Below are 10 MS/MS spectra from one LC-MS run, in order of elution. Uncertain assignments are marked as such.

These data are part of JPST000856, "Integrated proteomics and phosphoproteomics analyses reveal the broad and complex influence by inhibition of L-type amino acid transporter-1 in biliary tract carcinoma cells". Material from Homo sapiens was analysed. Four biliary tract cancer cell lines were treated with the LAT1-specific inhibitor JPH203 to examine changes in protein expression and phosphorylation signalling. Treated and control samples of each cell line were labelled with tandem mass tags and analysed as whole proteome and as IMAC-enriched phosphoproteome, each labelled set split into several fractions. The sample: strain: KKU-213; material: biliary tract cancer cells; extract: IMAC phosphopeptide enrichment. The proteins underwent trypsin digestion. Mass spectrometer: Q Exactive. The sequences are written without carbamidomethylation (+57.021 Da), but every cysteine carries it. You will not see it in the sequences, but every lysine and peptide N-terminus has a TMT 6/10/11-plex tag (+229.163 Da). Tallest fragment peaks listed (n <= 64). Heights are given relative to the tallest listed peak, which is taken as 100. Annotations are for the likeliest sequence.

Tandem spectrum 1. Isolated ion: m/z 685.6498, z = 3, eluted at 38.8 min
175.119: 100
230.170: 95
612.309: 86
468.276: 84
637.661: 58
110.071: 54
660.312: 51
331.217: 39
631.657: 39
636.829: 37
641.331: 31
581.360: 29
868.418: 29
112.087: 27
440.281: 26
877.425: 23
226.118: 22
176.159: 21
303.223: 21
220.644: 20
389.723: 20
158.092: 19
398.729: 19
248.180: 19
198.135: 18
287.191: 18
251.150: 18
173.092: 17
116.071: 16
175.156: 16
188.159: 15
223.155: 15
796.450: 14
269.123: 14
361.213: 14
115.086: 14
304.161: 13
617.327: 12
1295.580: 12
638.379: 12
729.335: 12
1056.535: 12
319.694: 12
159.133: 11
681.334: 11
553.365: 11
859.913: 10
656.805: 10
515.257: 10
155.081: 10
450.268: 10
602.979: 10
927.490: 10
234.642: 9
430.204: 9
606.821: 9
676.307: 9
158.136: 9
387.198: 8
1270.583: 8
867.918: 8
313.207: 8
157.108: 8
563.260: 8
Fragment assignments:
| m/z | ion |
|---|---|
| 110.071 | immonium H |
| 112.087 | immonium R-NH3 |
| 155.081 | internal-PG |
| 157.108 | y1-H2O |
| 158.092 | y1-NH3 |
| 175.119 | y1 |
| 223.155 | internal-HL-CO |
| 226.118 | internal-PGA |
| 230.170 | cleaved tag |
| 234.642 | b2²⁺ |
| 251.150 | internal-HL |
| 303.223 | a1 |
| 304.161 | y2 |
| 319.694 | b4²⁺ |
| 331.217 | b1 |
| 361.213 | b5-H2O²⁺ |
| 387.198 | y3-CH4SO |
| 389.723 | b6-H2O²⁺ |
| 398.729 | b6²⁺ |
| 440.281 | a2 |
| 450.268 | b2-H2O |
| 468.276 | b2 |
| 515.257 | y5-CH4SO |
| 553.365 | a3 |
| 581.360 | b3 |
| 606.821 | b9²⁺ |
| 612.309 | y6-CH4SO |
| 638.379 | b4 |
| 641.331 | b10-H3PO4²⁺ |
| 676.307 | y6 |
| 796.450 | b6 |
| 927.490 | b7 |
| 1056.535 | b8 |
Top hit: THLGTGMERS[Phospho]PGAM[Oxidation]ER, moderate, 80%; alternatively THLGTGM[Oxidation]ERS[Phospho]PGAMER, very weak, 15%
The peaks do not settle the modification site.
Protein's organism: Homo sapiens

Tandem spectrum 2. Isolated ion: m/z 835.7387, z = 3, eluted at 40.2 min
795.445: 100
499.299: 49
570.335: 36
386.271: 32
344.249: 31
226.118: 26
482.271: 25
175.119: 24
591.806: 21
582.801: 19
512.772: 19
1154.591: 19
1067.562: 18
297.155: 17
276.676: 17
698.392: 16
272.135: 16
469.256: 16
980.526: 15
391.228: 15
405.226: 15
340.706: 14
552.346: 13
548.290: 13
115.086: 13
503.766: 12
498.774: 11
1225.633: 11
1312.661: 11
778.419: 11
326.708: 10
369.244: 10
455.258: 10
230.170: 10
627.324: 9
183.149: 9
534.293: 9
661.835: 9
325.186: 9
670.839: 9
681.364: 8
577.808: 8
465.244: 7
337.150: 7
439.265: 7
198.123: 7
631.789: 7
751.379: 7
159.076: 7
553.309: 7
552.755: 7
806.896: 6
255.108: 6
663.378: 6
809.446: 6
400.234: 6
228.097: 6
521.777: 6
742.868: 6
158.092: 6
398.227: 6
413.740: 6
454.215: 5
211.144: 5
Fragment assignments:
| m/z | ion |
|---|---|
| 158.092 | y1-NH3 |
| 159.076 | internal-SA |
| 175.119 | y1 |
| 183.149 | internal-PL-CO |
| 198.123 | internal-QP-CO |
| 211.144 | internal-PL |
| 226.118 | internal-QP |
| 230.170 | cleaved tag |
| 272.135 | y2-NH3 |
| 276.676 | b3-H3PO4²⁺ |
| 297.155 | internal-PQA |
| 325.186 | internal-PLN |
| 340.706 | b4-H3PO4²⁺ |
| 386.271 | b1 |
| 398.227 | y7²⁺ |
| 405.226 | b5-H3PO4²⁺ |
| 454.215 | b5²⁺ |
| 469.256 | b6-H3PO4²⁺ |
| 482.271 | y4-NH3 |
| 499.299 | y4 |
| 512.772 | b7-H3PO4²⁺ |
| 548.290 | b8-H3PO4²⁺ |
| 552.346 | b3-H3PO4 |
| 552.755 | b7-H2O²⁺ |
| 553.309 | y5-NH3 |
| 570.335 | y5 |
| 591.806 | b9-H3PO4²⁺ |
| 627.324 | b10-H3PO4²⁺ |
| 631.789 | b9-H2O²⁺ |
| 670.839 | b11-H3PO4²⁺ |
| 681.364 | y6-NH3 |
| 698.392 | y6 |
| 742.868 | b13-H3PO4²⁺ |
| 778.419 | y7-NH3 |
| 795.445 | y7 |
| 806.896 | b14-H3PO4²⁺ |
| 809.446 | b5-H3PO4 |
| 980.526 | y9 |
| 1067.562 | y10 |
| 1154.591 | y11 |
| 1225.633 | y12 |
| 1312.661 | y13 |
Top hit: RPS[Phospho]QEQSASASSGQPQAPLNR, very strong, 99%
Elemental formula: C96[13C]4H167N33[15N]O39P; Matched intensity: 75%; Protein's organism: Homo sapiens

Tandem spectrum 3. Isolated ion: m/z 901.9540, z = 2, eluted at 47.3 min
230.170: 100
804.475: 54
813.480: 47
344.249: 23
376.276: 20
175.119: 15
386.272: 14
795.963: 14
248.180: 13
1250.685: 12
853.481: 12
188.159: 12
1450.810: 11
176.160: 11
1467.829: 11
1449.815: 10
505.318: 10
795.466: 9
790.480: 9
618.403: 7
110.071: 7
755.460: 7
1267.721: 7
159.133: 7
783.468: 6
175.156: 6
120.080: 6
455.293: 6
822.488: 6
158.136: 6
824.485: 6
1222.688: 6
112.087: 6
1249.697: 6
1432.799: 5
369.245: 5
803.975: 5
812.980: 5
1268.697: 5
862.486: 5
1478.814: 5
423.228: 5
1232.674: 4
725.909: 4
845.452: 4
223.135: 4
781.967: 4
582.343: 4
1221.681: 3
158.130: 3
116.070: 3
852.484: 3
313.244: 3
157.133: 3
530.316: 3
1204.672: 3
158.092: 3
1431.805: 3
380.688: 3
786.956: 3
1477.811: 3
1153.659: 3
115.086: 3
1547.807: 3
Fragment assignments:
| m/z | ion |
|---|---|
| 110.071 | immonium H |
| 112.087 | immonium R-NH3 |
| 230.170 | cleaved tag |
| 376.276 | y1 |
| 386.272 | b1 |
| 455.293 | b2-H3PO4 |
| 505.318 | y2 |
| 618.403 | y3 |
| 755.460 | y4 |
| 783.468 | b5-H3PO4 |
| 824.485 | y5-H3PO4 |
Top hit: RS[Phospho]LTNS[Phospho]HLEK, weak, 60%; alternatively RSLT[Phospho]NS[Phospho]HLEK, very weak, 30%
The peaks do not settle the modification site.
Protein's organism: Homo sapiens

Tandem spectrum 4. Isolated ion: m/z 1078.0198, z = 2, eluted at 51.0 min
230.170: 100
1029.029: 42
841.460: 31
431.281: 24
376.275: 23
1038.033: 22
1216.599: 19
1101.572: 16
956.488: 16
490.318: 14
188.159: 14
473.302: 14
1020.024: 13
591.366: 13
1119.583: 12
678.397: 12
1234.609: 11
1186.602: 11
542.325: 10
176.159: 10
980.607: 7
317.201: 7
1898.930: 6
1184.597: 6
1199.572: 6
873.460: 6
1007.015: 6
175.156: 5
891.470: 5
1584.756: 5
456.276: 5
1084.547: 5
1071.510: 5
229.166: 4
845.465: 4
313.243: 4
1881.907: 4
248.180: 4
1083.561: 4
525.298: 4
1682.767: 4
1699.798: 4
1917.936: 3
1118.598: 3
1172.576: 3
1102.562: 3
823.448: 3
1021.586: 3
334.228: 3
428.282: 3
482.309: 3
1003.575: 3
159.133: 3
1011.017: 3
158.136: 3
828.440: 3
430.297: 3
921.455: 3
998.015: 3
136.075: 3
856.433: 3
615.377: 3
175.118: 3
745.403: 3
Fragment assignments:
| m/z | ion |
|---|---|
| 136.075 | immonium Y |
| 230.170 | cleaved tag |
| 317.201 | b1 |
| 376.275 | y1 |
| 456.276 | b2-NH3 |
| 473.302 | b2 |
| 490.318 | y2 |
| 542.325 | b3-H3PO4 |
| 591.366 | y3 |
| 678.397 | y4 |
| 823.448 | y5-H2O |
| 841.460 | y5 |
| 873.460 | b6-H3PO4 |
| 956.488 | y6 |
| 1029.029 | precursor-H3PO4²⁺ |
| 1071.510 | y7 |
| 1101.572 | b8-H3PO4 |
| 1184.597 | y8 |
| 1216.599 | b9-H3PO4 |
| 1584.756 | y12-H3PO4 |
Top hit: SRS[Phospho]TTELDDYSTNK, moderate, 65%; alternatively SRSTT[Phospho]ELDDYSTNK, very weak, 20%; alternatively SRST[Phospho]TELDDYSTNK, very weak, 15%
The peaks do not settle the modification site.
Protein's organism: Homo sapiens

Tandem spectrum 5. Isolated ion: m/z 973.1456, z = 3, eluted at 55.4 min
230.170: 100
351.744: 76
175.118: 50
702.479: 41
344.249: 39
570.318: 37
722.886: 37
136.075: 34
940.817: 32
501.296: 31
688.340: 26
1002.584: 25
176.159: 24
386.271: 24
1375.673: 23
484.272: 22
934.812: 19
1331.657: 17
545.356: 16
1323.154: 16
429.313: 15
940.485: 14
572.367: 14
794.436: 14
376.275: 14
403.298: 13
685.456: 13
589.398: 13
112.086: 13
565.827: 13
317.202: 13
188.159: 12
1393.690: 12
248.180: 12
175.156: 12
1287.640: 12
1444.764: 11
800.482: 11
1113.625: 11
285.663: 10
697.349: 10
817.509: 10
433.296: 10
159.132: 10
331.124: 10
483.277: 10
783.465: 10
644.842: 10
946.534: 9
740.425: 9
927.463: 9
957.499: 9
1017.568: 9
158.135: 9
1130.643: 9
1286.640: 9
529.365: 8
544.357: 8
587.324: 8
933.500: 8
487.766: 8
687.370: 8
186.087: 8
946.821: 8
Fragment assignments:
| m/z | ion |
|---|---|
| 112.086 | immonium R-NH3 |
| 136.075 | immonium Y |
| 175.118 | y1 |
| 186.087 | internal-AN |
| 230.170 | cleaved tag |
| 285.663 | b3-H3PO4²⁺ |
| 331.124 | internal-SQD |
| 351.744 | y4²⁺ |
| 386.271 | b1 |
| 484.272 | b2-NH3 |
| 487.766 | b7-H3PO4²⁺ |
| 501.296 | b2 |
| 565.827 | y8²⁺ |
| 570.318 | b3-H3PO4 |
| 572.367 | y3-NH3 |
| 589.398 | y3 |
| 685.456 | y4-NH3 |
| 687.370 | y10²⁺ |
| 688.340 | b11-H3PO4²⁺ |
| 702.479 | y4 |
| 722.886 | y11²⁺ |
| 740.425 | b5-H3PO4 |
| 800.482 | y5-NH3 |
| 817.509 | y5 |
| 940.485 | precursor-H3PO4³⁺ |
| 940.817 | precursor-H3PO4³⁺ 13C |
| 1002.584 | y7 |
| 1113.625 | y8-NH3 |
| 1130.643 | y8 |
| 1323.154 | b21-H3PO4²⁺ |
| 1375.673 | b11-H3PO4 |
| 1444.764 | y11 |
Top hit: RDS[Phospho]LGAYASQDANEQGQDLGKR, very strong, 99%
Elemental formula: C112[13C]8H196N35[15N]2O45P; Matched intensity: 66%; Protein's organism: Homo sapiens

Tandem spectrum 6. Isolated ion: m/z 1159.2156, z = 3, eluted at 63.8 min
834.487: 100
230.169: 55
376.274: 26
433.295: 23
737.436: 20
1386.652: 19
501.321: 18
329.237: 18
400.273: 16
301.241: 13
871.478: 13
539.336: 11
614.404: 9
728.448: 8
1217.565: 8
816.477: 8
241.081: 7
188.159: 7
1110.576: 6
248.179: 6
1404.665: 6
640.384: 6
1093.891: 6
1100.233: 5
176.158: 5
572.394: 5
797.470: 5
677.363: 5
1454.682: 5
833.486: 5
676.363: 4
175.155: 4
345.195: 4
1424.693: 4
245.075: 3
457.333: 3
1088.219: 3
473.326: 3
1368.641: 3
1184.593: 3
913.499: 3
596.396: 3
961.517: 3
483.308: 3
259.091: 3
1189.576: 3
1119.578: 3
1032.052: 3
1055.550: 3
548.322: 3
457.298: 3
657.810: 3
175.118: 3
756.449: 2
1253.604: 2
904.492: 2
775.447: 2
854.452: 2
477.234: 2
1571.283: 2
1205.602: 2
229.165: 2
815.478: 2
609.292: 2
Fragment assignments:
| m/z | ion |
|---|---|
| 230.169 | cleaved tag |
| 376.274 | y1 |
| 433.295 | y2 |
| 548.322 | y3 |
| 609.292 | b8²⁺ |
| 657.810 | b9²⁺ |
| 756.449 | b4 |
| 775.447 | y5 |
| 854.452 | b5-NH3 |
| 871.478 | b5 |
| 904.492 | y6 |
| 913.499 | y16-H3PO4²⁺ |
| 961.517 | y7 |
| 1189.576 | a8 |
| 1217.565 | b8 |
| 1368.641 | b10-NH3 |
| 1454.682 | b11-H3PO4 |
Top hit: LREQDCGEPAS[Phospho]PAASIS[Phospho]RLSGEQVDGK, very weak, 30%; alternatively LREQDCGEPAS[Phospho]PAAS[Phospho]ISRLSGEQVDGK, very weak, 30%; alternatively LREQDCGEPAS[Phospho]PAASISRLS[Phospho]GEQVDGK, very weak, 25%
The peaks do not settle the modification site.
Protein's organism: Homo sapiens

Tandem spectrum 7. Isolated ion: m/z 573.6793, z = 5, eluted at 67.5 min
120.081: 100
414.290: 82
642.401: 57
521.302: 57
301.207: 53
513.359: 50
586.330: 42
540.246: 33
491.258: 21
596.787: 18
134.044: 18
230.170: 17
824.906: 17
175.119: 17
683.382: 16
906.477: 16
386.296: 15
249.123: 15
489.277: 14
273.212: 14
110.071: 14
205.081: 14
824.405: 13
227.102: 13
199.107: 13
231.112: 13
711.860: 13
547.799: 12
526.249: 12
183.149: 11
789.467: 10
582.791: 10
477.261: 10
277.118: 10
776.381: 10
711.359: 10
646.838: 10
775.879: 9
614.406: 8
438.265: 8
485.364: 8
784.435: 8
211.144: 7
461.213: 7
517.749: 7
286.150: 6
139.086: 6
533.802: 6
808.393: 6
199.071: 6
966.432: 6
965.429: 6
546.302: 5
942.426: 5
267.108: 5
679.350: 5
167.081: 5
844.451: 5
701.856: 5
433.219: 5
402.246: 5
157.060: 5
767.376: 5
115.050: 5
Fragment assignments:
| m/z | ion |
|---|---|
| 120.081 | immonium F |
| 175.119 | y1 |
| 199.107 | internal-PE-CO |
| 227.102 | internal-PE |
| 230.170 | cleaved tag |
| 249.123 | internal-EF-CO |
| 273.212 | a1 |
| 277.118 | internal-EF |
| 286.150 | y2-NH3 |
| 301.207 | b1 |
| 386.296 | a2 |
| 402.246 | y3 |
| 414.290 | b2 |
| 485.364 | a3 |
| 489.277 | y4 |
| 513.359 | b3 |
| 586.330 | y5 |
| 614.406 | a4 |
| 642.401 | b4 |
| 646.838 | y12-H3PO4²⁺ |
| 683.382 | y6 |
| 711.359 | y13-H3PO4²⁺ |
| 711.860 | y13-H3PO4²⁺ 13C |
| 775.879 | y14-H3PO4²⁺ |
| 776.381 | y14-H3PO4²⁺ 13C |
| 789.467 | b5 |
| 824.405 | y15-H3PO4²⁺ |
| 824.906 | y15-H3PO4²⁺ 13C |
| 906.477 | y9-H3PO4 |
Top hit: ALVEFESNPEETREPGS[Phospho]PPSVQR, very strong, 98%
Elemental formula: C117[13C]4H192N32[15N]O45P; Matched intensity: 64%; Protein's organism: Homo sapiens

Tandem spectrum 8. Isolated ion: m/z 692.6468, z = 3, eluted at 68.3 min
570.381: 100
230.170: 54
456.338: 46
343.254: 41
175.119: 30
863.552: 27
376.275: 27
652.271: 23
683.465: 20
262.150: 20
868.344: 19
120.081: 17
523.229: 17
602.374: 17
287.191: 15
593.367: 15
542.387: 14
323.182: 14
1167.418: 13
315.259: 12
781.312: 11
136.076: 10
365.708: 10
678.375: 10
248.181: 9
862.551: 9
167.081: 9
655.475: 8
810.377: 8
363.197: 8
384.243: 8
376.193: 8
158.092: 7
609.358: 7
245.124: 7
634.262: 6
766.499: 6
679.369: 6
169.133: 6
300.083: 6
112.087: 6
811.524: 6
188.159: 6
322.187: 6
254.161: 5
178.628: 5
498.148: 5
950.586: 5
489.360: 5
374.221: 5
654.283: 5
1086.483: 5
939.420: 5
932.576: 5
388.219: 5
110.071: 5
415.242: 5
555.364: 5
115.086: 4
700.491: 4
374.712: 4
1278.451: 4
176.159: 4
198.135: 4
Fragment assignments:
| m/z | ion |
|---|---|
| 112.087 | immonium R-NH3 |
| 158.092 | y1-NH3 |
| 175.119 | y1 |
| 230.170 | cleaved tag |
| 245.124 | y2-NH3 |
| 262.150 | y2 |
| 315.259 | a1 |
| 343.254 | b1 |
| 363.197 | y3 |
| 456.338 | b2 |
| 523.229 | y4 |
| 542.387 | a3 |
| 570.381 | b3 |
| 634.262 | y5-H2O |
| 652.271 | y5 |
| 683.465 | b4 |
| 781.312 | y6 |
| 811.524 | b5 |
| 868.344 | y7 |
| 1167.418 | y10-H3PO4 |
Top hit: LLNLQDS[Phospho]DSEECTSR, very strong, 98%
Elemental formula: C77[13C]4H136N22[15N]O36PS; Matched intensity: 56%; Protein's organism: Homo sapiens

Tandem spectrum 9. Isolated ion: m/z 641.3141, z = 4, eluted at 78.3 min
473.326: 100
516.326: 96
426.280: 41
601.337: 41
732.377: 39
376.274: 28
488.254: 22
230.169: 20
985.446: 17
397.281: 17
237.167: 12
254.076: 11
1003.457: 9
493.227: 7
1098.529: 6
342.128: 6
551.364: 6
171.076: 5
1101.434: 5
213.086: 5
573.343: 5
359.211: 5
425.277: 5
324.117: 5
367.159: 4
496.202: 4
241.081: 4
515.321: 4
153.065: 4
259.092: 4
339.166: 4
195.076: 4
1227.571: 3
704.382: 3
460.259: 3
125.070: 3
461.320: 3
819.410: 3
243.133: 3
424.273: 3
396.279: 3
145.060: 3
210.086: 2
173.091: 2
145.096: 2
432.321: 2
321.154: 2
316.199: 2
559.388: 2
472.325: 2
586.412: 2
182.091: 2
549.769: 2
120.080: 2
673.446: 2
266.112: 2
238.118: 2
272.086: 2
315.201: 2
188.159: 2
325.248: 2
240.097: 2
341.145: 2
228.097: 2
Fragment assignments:
| m/z | ion |
|---|---|
| 145.060 | internal-GS |
| 145.096 | internal-TA-CO |
| 173.091 | internal-TA |
| 230.169 | cleaved tag |
| 237.167 | y2²⁺ |
| 241.081 | internal-EE-H2O |
| 243.133 | internal-EL |
| 259.092 | internal-EE |
| 359.211 | b1 |
| 376.274 | y1 |
| 460.259 | a2 |
| 473.326 | y2 |
| 488.254 | b2 |
| 573.343 | a3 |
| 586.412 | y3 |
| 601.337 | b3 |
| 673.446 | y4 |
| 704.382 | a4 |
| 732.377 | b4 |
| 819.410 | b5 |
| 1003.457 | b7-H3PO4 |
| 1101.434 | b7 |
Top hit: EELMSS[Phospho]DLEETAGSTSIPK, moderate, 80%; alternatively EELMSSDLEETAGS[Phospho]TSIPK, very weak, 5%
The peaks do not settle the modification site.
Protein's organism: Homo sapiens

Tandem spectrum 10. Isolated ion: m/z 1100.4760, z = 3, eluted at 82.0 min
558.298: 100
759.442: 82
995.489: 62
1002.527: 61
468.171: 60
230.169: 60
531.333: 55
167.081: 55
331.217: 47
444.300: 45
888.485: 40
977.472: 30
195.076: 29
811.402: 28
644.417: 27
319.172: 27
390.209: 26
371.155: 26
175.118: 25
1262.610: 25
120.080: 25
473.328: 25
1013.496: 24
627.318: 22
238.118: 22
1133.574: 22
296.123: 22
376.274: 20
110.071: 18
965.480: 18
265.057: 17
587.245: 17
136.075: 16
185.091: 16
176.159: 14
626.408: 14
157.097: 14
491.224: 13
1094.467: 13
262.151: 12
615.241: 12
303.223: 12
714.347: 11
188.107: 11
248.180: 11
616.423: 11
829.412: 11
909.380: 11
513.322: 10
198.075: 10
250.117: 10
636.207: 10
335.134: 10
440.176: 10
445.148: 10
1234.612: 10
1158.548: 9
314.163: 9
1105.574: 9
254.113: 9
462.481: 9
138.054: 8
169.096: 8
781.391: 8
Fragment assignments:
| m/z | ion |
|---|---|
| 120.080 | immonium F |
| 136.075 | immonium Y |
| 157.097 | internal-PS-CO |
| 167.081 | internal-PS-H2O |
| 169.096 | internal-PA |
| 175.118 | y1 |
| 185.091 | internal-PS |
| 230.169 | cleaved tag |
| 262.151 | y2 |
| 265.057 | internal-PS[Phospho] |
| 303.223 | a1 |
| 314.163 | y7-H3PO4²⁺ |
| 319.172 | y3 |
| 331.217 | b1 |
| 371.155 | internal-PTGD |
| 390.209 | y4 |
| 444.300 | b2 |
| 513.322 | b3-H2O |
| 531.333 | b3 |
| 558.298 | y6 |
| 616.423 | a4 |
| 626.408 | b4-H2O |
| 627.318 | y7-H3PO4 |
| 644.417 | b4 |
| 714.347 | y8-H3PO4 |
| 759.442 | b5 |
| 811.402 | y9-H3PO4 |
| 888.485 | b6 |
| 909.380 | y9 |
| 995.489 | y11-H3PO4 |
| 1002.527 | b7 |
| 1094.467 | precursor-H2O³⁺ |
| 1105.574 | a8 |
| 1133.574 | b8 |
| 1158.548 | y12-H3PO4 |
| 1234.612 | a9 |
| 1262.610 | b9 |
Top hit: TISIDENMEPS[Phospho]PTGDFYPSPSS[Phospho]PAAGSR, strong, 85%; alternatively TISIDENMEPSPT[Phospho]GDFYPSPSS[Phospho]PAAGSR, very weak, 10%
The peaks do not settle the modification site.
Elemental formula: C132[13C]4H210N33[15N]O55P2S; Matched intensity: 70%; Protein's organism: Homo sapiens